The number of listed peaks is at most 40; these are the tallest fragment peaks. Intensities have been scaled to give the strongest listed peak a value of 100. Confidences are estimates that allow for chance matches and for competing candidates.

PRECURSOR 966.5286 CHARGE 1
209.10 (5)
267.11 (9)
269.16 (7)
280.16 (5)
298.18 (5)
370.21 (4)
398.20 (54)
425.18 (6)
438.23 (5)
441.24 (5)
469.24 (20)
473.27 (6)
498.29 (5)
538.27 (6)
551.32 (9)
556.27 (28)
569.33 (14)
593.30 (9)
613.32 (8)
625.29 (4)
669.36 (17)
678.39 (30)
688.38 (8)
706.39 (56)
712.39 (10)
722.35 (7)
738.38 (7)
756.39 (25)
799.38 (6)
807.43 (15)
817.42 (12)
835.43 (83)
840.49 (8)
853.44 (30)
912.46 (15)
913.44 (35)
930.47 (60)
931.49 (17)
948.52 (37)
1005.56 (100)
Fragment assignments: y3 = 398.20; y4 = 469.24; y5 = 556.27; y6 = 669.36; y7 = 756.39; y8 = 853.44; b3 = 298.18; b5 = 498.29; b6 = 569.33; b7 = 706.39; b8 = 835.43; y5-H2O = 538.27; y7-H2O = 738.38; b6-H2O = 551.32; b7-H2O = 688.38; b8-H2O = 817.42; a7 = 678.39; a8 = 807.43; precursor-H2O = 948.52; AH internal = 209.10; HE internal = 267.11; SAHE internal = 425.18; PSLSAH internal = 593.30
Rank 1: LPSLSAHEL
Reliability: almost certain, 99%
Other candidates: none
Modified residues: none; Chemical formula: C43H71N11O14; Precursor mass error: +3.2 ppm; Matched intensity: 62%; Protein match: FERM domain-containing protein 8 (FRMD8, Q9BZ67); Residues: 49-57; Organism: Homo sapiens; Observed mass: 965.521 Da; Residues the ladder does not order: none

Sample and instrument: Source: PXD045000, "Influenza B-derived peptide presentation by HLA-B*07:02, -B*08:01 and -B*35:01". Species of origin: Homo sapiens. Recorded for this sample: strain: C1R.B*35:01; material: B-lymphoblastoid cells; genotype: transfected with HLA-B*35:01; treatment: uninfected; extract: HLA class I peptides immunopurified with W6/32 antibody; fraction: pool 9. There was no protease digestion in this experiment. The experiment used Q Exactive as its mass spectrometer.